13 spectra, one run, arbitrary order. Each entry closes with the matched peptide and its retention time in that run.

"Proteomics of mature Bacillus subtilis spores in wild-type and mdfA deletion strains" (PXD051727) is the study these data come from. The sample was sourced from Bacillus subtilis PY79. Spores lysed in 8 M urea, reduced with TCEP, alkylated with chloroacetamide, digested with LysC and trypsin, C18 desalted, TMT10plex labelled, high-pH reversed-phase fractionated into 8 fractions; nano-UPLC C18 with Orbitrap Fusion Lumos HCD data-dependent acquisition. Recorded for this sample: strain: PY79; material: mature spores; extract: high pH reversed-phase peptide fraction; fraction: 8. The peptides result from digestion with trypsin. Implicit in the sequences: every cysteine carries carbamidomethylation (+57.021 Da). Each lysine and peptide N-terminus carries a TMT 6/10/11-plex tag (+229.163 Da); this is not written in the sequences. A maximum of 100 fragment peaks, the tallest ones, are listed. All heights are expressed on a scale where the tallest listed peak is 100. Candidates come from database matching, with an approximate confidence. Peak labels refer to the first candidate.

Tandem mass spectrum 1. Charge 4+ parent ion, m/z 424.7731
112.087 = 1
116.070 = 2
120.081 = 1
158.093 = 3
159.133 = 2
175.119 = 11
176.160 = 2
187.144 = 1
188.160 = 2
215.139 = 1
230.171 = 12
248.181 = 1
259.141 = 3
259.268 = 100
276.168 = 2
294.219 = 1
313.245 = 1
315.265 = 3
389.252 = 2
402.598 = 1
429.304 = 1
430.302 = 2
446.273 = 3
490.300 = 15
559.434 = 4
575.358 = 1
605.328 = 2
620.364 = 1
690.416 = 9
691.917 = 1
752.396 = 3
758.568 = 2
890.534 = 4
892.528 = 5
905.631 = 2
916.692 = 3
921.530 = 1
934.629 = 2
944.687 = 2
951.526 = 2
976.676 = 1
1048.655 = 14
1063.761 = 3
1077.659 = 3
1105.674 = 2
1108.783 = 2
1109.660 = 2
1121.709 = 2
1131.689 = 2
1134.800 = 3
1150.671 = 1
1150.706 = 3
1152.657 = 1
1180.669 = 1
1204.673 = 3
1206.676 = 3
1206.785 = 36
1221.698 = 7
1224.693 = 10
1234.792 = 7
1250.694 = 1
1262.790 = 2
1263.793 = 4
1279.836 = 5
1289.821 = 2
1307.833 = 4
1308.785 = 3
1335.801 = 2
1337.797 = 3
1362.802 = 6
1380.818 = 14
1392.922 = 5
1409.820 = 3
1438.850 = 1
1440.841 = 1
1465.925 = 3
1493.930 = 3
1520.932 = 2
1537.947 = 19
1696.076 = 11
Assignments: 175.119 y1; 276.168 y2; 389.252 y3; 490.300 y4; 605.328 y5; 752.396 y6; 1109.660 y7; 294.219 b1(2+); 944.687 b2; 1206.785 b4; 1307.833 b5; 158.093 y1-NH3; 259.141 y2-NH3; 1289.821 b5-H2O; 559.434 a1; 916.692 a2; 1063.761 a3; 1279.836 a5; 1696.076 prec; 620.364 internal KFD; 112.087 Imm-R-NH3; 120.081 Imm-F; 230.171 whole tag
Likeliest peptide: KKFDTLTR
Chance of being right: 0.99
Eluted at 36.1 min

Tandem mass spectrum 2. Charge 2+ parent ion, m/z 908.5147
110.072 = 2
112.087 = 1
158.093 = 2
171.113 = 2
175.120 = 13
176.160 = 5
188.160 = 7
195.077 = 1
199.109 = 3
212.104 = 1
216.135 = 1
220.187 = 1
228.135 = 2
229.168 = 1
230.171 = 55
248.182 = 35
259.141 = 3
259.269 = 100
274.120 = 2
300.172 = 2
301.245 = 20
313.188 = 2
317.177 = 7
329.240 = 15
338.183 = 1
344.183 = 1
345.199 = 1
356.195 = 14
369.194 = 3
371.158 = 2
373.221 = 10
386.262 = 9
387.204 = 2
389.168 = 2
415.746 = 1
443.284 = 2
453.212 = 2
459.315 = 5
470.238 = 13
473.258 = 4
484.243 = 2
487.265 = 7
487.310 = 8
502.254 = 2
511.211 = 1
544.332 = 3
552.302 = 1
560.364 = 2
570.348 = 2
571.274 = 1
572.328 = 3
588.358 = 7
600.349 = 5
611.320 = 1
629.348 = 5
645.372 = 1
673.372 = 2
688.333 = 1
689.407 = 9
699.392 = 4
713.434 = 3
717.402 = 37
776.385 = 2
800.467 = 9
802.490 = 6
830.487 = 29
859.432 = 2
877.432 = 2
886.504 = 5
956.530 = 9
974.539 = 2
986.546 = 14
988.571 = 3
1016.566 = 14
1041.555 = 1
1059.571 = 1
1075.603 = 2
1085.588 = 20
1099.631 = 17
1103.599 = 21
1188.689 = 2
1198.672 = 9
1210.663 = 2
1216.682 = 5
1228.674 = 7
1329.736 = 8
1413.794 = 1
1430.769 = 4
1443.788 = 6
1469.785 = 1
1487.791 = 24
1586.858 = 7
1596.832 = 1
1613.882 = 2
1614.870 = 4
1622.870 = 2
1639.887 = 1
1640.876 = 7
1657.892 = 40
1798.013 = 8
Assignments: 175.120 y1; 373.221 y3; 487.265 y4; 600.349 y5; 713.434 y6; 800.467 y7; 986.546 y8; 1099.631 y9; 1228.674 y10; 1430.769 y12; 1487.791 y13; 329.240 b1; 386.262 b2; 487.310 b3; 588.358 b4; 717.402 b5; 830.487 b6; 1016.566 b7; 1103.599 b8; 1216.682 b9; 158.093 y1-NH3; 259.141 y2-NH3; 356.195 y3-NH3; 470.238 y4-NH3; 1210.663 y10-H2O; 1469.785 y13-H2O; 570.348 b4-H2O; 699.392 b5-H2O; 1085.588 b8-H2O; 1198.672 b9-H2O; 301.245 a1; 459.315 a3; 560.364 a4; 689.407 a5; 802.490 a6; 988.571 a7; 1075.603 a8; 1188.689 a9; 171.113 internal PT-CO; 199.109 internal PT; 212.104 internal NP; 228.135 internal IN; 274.120 internal WS; 300.172 internal IW; 344.183 internal TEI; 369.194 internal IWS-H2O; 387.204 internal IWS; 389.168 internal GTTE; 112.087 Imm-R-NH3; 230.171 whole tag
Likeliest peptide: VGTTEIWSIINPTR
Chance of being right: 0.99
Eluted at 91.4 min

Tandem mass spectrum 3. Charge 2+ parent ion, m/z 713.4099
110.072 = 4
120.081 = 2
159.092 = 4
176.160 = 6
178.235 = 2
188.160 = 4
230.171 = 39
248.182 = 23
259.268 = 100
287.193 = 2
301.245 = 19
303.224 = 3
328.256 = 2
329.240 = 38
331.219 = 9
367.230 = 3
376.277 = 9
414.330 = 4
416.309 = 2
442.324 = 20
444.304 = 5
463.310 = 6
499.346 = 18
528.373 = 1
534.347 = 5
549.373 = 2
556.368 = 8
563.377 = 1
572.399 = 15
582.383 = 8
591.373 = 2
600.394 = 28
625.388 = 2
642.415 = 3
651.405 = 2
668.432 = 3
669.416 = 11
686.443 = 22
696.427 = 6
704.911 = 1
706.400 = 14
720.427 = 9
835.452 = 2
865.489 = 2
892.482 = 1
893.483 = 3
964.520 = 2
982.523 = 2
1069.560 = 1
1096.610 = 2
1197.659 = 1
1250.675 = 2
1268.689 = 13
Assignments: 376.277 y1; 463.310 y2; 534.347 y3; 720.427 y4; 835.452 y5; 982.523 y6; 331.219 b1; 444.304 b2; 591.373 b3; 706.400 b4; 892.482 b5; 964.520 y6-H2O; 303.224 a1; 416.309 a2; 563.377 a3; 120.081 Imm-F; 159.092 Imm-W; 230.171 whole tag
Likeliest peptide: TLFDWASK
Chance of being right: 0.99
Eluted at 78.7 min

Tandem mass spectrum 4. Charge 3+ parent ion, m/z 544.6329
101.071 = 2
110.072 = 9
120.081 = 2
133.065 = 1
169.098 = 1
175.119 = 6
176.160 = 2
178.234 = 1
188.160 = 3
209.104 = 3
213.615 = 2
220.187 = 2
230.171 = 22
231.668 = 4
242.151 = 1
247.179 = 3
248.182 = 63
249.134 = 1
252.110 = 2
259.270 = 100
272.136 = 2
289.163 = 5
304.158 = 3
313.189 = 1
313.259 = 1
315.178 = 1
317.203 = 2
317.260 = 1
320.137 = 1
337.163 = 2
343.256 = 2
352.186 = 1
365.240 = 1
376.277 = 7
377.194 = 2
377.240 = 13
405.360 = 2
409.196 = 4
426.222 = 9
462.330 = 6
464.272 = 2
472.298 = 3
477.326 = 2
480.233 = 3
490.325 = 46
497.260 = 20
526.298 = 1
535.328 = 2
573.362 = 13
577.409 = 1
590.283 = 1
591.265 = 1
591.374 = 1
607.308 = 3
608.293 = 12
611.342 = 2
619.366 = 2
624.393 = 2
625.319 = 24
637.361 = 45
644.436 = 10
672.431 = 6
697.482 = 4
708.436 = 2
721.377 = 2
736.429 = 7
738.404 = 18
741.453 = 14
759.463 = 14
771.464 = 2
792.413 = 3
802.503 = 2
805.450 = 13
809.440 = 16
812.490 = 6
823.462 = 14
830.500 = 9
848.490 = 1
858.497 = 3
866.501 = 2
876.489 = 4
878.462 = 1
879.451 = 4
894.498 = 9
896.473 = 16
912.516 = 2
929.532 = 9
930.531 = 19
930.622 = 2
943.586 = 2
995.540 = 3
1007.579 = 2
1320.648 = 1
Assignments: 175.119 y1; 289.163 y2; 426.222 y3; 213.615 y3(2+); 497.260 y4; 249.134 y4(2+); 625.319 y5; 738.404 y6; 809.440 y7; 896.473 y8; 995.540 y9; 377.240 b1; 490.325 b2; 637.361 b3; 736.429 b4; 823.462 b5; 894.498 b6; 1007.579 b7; 272.136 y2-NH3; 409.196 y3-NH3; 480.233 y4-NH3; 608.293 y5-NH3; 721.377 y6-NH3; 792.413 y7-NH3; 878.462 y8-H2O; 879.451 y8-NH3; 573.362 b3-CH4SO; 672.431 b4-CH4SO; 759.463 b5-CH4SO; 805.450 b5-H2O; 830.500 b6-CH4SO; 876.489 b6-H2O; 943.586 b7-CH4SO; 462.330 a2; 708.436 a4; 866.501 a6; 209.104 internal AH; 242.151 internal LQ; 252.110 internal HN; 313.189 internal ALQ; 337.163 internal QAH; 101.071 Imm-Q; 110.072 Imm-H; 120.081 Imm-F; 230.171 whole tag
Likeliest peptide: FIM[Oxidation]VSALQAHNR
Chance of being right: 0.99
Eluted at 53.5 min

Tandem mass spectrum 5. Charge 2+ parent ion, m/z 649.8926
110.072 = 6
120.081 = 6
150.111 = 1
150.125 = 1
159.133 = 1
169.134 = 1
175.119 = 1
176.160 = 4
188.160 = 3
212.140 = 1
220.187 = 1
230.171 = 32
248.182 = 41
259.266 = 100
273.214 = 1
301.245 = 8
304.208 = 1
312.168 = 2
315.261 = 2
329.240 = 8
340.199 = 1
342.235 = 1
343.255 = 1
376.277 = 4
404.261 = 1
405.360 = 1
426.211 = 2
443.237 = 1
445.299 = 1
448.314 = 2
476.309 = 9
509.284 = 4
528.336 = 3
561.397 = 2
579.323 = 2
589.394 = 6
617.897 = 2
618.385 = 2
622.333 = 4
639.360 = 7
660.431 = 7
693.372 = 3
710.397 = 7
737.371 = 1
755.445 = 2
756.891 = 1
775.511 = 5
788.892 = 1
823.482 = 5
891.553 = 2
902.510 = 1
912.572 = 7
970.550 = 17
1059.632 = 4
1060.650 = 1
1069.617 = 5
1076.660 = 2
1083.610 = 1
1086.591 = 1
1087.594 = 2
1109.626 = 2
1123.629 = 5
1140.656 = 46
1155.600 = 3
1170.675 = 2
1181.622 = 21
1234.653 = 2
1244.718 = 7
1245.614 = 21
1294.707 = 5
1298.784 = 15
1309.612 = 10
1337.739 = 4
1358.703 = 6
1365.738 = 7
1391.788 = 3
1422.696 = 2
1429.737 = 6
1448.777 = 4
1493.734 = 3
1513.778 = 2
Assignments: 175.119 y1; 443.237 y5; 639.360 y7; 710.397 y8; 823.482 y9; 970.550 y10; 329.240 b1; 476.309 b2; 589.394 b3; 660.431 b4; 312.168 y3-NH3; 426.211 y5-NH3; 622.333 y7-NH3; 693.372 y8-NH3; 301.245 a1; 448.314 a2; 561.397 a3; 1298.784 prec; 120.081 Imm-F; 230.171 whole tag
Likeliest peptide: VFIAPVGGGPR
Chance of being right: 0.99
Eluted at 60.0 min

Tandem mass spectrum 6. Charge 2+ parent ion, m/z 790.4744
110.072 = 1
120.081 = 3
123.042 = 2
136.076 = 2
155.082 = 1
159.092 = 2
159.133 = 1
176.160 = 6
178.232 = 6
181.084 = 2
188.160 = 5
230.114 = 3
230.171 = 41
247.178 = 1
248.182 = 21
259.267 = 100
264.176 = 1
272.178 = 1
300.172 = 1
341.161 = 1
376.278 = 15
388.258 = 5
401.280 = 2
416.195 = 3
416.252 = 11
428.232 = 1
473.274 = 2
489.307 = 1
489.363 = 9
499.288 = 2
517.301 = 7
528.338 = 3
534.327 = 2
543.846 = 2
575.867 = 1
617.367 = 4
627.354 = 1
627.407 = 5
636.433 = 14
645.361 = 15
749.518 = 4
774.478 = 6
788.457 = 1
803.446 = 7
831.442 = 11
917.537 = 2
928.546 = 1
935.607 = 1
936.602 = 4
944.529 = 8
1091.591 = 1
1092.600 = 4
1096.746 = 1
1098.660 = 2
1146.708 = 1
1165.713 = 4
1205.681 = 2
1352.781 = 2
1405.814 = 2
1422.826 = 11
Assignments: 376.278 y1; 489.363 y2; 636.433 y3; 749.518 y4; 935.607 y5; 416.252 b1; 517.301 b2; 645.361 b3; 831.442 b4; 944.529 b5; 1091.591 b6; 499.288 b2-H2O; 627.354 b3-H2O; 388.258 a1; 489.307 a2; 617.367 a3; 803.446 a4; 416.195 internal TQW; 428.232 internal QWI; 120.081 Imm-F; 159.092 Imm-W; 230.171 whole tag
Likeliest peptide: WTQWIFLK
Chance of being right: 0.99
Eluted at 102.3 min

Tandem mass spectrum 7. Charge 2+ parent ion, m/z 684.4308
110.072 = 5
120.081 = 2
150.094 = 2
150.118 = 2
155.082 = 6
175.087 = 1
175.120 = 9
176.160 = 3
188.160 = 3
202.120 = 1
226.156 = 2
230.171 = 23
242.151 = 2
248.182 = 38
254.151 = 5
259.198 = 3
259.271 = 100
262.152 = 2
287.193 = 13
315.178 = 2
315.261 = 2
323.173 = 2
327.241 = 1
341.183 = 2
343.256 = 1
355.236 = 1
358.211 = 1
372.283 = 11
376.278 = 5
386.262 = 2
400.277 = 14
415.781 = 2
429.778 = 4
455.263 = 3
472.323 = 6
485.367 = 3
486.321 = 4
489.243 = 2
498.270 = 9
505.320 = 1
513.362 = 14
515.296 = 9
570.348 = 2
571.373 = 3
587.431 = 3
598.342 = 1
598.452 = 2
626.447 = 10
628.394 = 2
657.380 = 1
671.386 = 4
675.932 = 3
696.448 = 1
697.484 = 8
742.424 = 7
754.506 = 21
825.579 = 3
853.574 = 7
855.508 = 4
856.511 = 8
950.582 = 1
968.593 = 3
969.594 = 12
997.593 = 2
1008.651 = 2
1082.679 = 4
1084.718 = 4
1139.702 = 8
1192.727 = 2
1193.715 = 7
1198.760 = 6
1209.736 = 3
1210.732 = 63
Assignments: 175.120 y1; 262.152 y2; 515.296 y5; 671.386 y7; 742.424 y8; 855.508 y9; 968.593 y10; 287.193 b1; 400.277 b2; 513.362 b3; 626.447 b4; 697.484 b5; 754.506 b6; 853.574 b7; 498.270 y5-NH3; 950.582 y10-H2O; 259.198 a1; 372.283 a2; 485.367 a3; 598.452 a4; 825.579 a7; 242.151 internal LAG; 254.151 internal GVP; 341.183 internal PGVS; 355.236 internal LLAG; 230.171 whole tag
Likeliest peptide: GILLAGVPGVSR
Chance of being right: 0.99
Eluted at 71.6 min

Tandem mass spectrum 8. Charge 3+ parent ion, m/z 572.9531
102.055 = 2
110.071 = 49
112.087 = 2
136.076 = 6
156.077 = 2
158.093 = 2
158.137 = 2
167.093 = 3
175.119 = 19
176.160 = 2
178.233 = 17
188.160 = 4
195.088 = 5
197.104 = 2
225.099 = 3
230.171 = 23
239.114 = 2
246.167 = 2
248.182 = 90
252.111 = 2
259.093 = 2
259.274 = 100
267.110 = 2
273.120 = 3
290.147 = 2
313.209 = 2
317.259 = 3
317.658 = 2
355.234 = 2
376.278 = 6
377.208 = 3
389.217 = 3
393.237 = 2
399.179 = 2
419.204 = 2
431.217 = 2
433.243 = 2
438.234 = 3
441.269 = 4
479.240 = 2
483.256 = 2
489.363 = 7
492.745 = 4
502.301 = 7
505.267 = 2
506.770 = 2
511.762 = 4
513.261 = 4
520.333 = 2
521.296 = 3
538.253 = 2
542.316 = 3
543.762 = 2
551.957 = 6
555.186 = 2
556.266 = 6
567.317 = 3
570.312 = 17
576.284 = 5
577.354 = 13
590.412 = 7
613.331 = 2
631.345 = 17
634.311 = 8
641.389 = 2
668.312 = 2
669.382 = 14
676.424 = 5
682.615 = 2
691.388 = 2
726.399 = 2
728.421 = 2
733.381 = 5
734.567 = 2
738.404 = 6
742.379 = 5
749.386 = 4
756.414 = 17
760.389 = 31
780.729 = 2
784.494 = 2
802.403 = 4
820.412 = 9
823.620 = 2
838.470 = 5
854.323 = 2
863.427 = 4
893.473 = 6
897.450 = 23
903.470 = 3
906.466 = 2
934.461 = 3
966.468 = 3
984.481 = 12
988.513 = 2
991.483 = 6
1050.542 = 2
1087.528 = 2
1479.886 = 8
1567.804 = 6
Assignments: 175.119 y1; 290.147 y2; 389.217 y3; 502.301 y4; 631.345 y5; 760.389 y6; 897.450 y7; 984.481 y8; 492.745 y8(2+); 377.208 b1; 505.267 b2; 634.311 b3; 733.381 b4; 820.412 b5; 479.240 b6(2+); 543.762 b7(2+); 158.093 y1-NH3; 273.120 y2-NH3; 613.331 y5-H2O; 742.379 y6-H2O; 966.468 y8-H2O; 441.269 b2-CH4SO; 570.312 b3-CH4SO; 669.382 b4-CH4SO; 756.414 b5-CH4SO; 802.403 b5-H2O; 893.473 b6-CH4SO; 102.055 Imm-E; 110.071 Imm-H; 112.087 Imm-R-NH3; 230.171 whole tag
Likeliest peptide: M[Oxidation]QEVSHEEIVDR
Chance of being right: 0.99
Eluted at 23.9 min

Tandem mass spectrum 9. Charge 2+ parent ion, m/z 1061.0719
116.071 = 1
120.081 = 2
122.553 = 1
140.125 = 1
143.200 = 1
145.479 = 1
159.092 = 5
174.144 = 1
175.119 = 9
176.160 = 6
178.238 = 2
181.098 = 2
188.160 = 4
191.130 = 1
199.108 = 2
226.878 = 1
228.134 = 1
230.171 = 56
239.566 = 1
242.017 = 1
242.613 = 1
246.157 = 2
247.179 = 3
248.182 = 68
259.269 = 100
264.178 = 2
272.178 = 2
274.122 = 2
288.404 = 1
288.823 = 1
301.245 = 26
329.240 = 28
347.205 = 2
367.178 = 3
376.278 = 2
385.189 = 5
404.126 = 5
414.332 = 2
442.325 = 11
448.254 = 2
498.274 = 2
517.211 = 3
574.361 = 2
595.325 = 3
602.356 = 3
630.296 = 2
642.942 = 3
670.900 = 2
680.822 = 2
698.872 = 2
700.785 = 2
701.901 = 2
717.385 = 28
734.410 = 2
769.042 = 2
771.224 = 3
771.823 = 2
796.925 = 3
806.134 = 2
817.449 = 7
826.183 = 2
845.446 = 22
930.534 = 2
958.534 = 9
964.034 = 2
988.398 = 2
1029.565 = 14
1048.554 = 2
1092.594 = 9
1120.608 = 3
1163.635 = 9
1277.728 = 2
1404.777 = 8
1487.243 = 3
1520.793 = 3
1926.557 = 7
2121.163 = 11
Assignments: 175.119 y1; 246.157 y2; 347.205 y3; 448.254 y4; 595.325 y5; 498.274 y8(2+); 1092.594 y9; 1163.635 y10; 1404.777 y12; 329.240 b1; 442.325 b2; 602.356 b3; 717.385 b4; 845.446 b5; 958.534 b6; 1029.565 b7; 301.245 a1; 414.332 a2; 574.361 a3; 817.449 a5; 930.534 a6; 2121.163 prec; 367.178 internal PTW-H2O; 385.189 internal PTW; 404.126 internal CDQ; 517.211 internal ICDQ; 120.081 Imm-F; 159.092 Imm-W; 230.171 whole tag
Likeliest peptide: VICDQIAPTWIFTTAR
Chance of being right: 0.99
Eluted at 95.8 min

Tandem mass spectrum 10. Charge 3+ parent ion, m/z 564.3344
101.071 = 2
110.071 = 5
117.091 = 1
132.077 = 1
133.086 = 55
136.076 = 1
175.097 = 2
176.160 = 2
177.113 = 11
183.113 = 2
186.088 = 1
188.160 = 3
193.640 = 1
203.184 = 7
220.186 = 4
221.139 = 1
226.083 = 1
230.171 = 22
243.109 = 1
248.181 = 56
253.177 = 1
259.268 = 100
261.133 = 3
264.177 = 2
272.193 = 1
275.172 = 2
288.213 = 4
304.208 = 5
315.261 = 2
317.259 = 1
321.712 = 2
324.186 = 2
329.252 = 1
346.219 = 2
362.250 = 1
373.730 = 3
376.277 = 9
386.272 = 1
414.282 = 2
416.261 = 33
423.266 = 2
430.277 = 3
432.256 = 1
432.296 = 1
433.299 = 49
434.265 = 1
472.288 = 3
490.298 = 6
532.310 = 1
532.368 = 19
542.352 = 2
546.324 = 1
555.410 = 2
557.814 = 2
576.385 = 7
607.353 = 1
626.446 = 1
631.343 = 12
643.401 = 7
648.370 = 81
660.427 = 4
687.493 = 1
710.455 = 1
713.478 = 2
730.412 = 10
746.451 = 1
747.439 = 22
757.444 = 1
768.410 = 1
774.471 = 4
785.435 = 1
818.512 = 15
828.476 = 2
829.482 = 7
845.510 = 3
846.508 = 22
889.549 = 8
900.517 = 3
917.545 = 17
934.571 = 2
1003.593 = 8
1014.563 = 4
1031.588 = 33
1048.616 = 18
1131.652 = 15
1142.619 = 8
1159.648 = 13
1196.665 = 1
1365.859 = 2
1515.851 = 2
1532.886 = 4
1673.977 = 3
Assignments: 376.277 y1; 433.299 y2; 532.368 y3; 660.427 y4; 774.471 y5; 845.510 y6; 386.272 b1; 193.640 b1(2+); 648.370 b3; 747.439 b4; 846.508 b5; 917.545 b6; 1031.588 b7; 1159.648 b8; 643.401 y4-NH3; 757.444 y5-NH3; 828.476 y6-NH3; 631.343 b3-NH3; 730.412 b4-NH3; 829.482 b5-NH3; 900.517 b6-NH3; 1014.563 b7-NH3; 1142.619 b8-NH3; 818.512 a5; 889.549 a6; 1003.593 a7; 1131.652 a8; 186.088 internal AN; 243.109 internal NQ; 101.071 Imm-Q; 230.171 whole tag
Likeliest peptide: RFDVVANQVGK
Chance of being right: 0.90
Eluted at 46.7 min

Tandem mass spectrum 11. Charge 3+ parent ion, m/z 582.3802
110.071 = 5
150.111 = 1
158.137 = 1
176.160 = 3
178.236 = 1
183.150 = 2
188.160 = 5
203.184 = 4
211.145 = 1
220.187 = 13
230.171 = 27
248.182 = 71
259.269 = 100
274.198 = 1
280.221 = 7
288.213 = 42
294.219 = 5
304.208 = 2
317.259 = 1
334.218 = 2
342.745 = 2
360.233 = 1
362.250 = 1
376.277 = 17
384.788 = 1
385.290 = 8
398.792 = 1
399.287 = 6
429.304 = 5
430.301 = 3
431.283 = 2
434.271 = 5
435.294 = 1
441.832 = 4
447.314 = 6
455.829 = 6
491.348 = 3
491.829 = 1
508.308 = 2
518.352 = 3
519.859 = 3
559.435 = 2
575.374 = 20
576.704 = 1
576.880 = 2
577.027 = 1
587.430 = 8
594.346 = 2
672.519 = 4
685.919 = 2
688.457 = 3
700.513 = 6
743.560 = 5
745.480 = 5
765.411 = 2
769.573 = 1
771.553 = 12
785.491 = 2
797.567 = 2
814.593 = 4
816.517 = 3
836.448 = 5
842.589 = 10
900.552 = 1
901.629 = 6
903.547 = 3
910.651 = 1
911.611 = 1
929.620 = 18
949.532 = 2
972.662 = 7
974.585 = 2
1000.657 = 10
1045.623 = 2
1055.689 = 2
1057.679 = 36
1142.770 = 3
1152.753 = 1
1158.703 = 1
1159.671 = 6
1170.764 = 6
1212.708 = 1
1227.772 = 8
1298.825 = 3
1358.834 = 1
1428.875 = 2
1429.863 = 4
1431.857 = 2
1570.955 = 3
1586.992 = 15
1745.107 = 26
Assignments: 376.277 y1; 447.314 y2; 518.352 y3; 575.374 y4; 688.457 y5; 745.480 y6; 816.517 y7; 903.547 y8; 974.585 y9; 1045.623 y10; 1158.703 y11; 587.430 b1; 294.219 b1(2+); 700.513 b2; 771.553 b3; 842.589 b4; 929.620 b5; 1000.657 b6; 1057.679 b7; 1170.764 b8; 1298.825 b10; 429.304 y2-H2O; 911.611 b5-H2O; 491.829 b6-H2O(2+); 1152.753 b8-H2O; 576.880 b8-H2O(2+); 559.435 a1; 672.519 a2; 743.560 a3; 814.593 a4; 901.629 a5; 972.662 a6; 1142.770 a8; 576.704 prec-NH3(3+); 230.171 whole tag
Likeliest peptide: KLAASAGIGAAK
Chance of being right: 0.99
Eluted at 43.6 min

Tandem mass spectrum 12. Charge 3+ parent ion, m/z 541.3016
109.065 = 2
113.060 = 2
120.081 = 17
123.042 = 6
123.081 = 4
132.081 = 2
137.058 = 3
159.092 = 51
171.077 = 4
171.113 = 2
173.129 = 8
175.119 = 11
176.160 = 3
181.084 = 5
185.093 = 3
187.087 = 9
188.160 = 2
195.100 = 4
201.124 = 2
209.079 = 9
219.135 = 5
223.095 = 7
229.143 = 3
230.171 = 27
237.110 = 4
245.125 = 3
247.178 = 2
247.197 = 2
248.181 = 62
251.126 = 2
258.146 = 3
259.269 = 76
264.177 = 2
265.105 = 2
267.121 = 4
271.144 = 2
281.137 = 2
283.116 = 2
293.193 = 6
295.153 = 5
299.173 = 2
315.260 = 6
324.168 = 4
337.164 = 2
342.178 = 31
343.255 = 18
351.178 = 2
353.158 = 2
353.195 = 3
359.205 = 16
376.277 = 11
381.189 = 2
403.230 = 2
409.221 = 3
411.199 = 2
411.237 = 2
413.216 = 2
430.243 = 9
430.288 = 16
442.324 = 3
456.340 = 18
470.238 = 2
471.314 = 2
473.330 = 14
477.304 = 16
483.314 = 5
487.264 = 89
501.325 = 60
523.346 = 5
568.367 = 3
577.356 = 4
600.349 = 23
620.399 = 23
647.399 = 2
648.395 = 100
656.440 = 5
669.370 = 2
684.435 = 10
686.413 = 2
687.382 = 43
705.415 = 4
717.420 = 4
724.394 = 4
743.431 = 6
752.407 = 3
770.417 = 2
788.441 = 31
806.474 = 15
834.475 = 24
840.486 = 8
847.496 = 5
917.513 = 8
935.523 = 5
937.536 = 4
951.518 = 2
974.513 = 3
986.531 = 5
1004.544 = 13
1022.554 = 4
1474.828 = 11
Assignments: 175.119 y1; 359.205 y3; 430.243 y4; 487.264 y5; 600.349 y6; 687.382 y7; 974.513 y9; 343.255 b1; 430.288 b2; 501.325 b3; 648.395 b4; 834.475 b5; 935.523 b6; 1022.554 b7; 245.125 y2-NH3; 342.178 y3-NH3; 413.216 y4-NH3; 470.238 y5-NH3; 669.370 y7-H2O; 770.417 y8-H2O; 483.314 b3-H2O; 917.513 b6-H2O; 1004.544 b7-H2O; 315.260 a1; 473.330 a3; 620.399 a4; 806.474 a5; 171.113 internal LG; 173.129 internal SL-CO; 185.093 internal PS; 201.124 internal SL; 258.146 internal SLG; 120.081 Imm-F; 159.092 Imm-W; 230.171 whole tag
Likeliest peptide: LSAFWTSLGAPSR
Chance of being right: 0.99
Eluted at 88.3 min

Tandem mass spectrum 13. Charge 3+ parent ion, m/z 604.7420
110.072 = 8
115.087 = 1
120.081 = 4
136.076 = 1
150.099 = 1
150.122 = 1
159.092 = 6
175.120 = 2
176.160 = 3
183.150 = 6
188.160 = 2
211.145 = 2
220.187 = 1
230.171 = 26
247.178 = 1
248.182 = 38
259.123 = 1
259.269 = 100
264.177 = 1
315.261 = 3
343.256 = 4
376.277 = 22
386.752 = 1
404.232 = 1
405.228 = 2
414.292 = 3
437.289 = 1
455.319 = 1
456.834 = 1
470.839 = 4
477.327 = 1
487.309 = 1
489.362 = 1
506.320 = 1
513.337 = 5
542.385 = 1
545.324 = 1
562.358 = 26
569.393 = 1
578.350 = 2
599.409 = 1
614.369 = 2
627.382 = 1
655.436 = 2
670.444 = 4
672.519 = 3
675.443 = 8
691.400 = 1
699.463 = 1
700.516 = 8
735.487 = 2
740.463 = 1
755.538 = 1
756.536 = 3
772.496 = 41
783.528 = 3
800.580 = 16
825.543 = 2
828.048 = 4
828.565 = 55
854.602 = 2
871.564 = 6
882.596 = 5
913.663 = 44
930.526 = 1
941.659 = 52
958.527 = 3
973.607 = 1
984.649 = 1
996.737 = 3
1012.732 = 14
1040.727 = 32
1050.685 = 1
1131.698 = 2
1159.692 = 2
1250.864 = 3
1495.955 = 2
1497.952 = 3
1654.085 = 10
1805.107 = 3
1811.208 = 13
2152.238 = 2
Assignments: 376.277 y1; 562.358 y2; 675.443 y3; 772.496 y4; 386.752 y4(2+); 871.564 y5; 984.649 y6; 735.487 y8(2+); 343.256 b1; 700.516 b2; 941.659 b4; 1040.727 b5; 569.393 b6(2+); 1250.864 b7; 315.261 a1; 672.519 a2; 800.580 a3; 913.663 a4; 1012.732 a5; 183.150 internal PI-CO; 211.145 internal PI; 599.409 internal KQI; 159.092 Imm-W; 230.171 whole tag
Likeliest peptide: IKQIVPIWK
Chance of being right: 0.99
Eluted at 78.1 min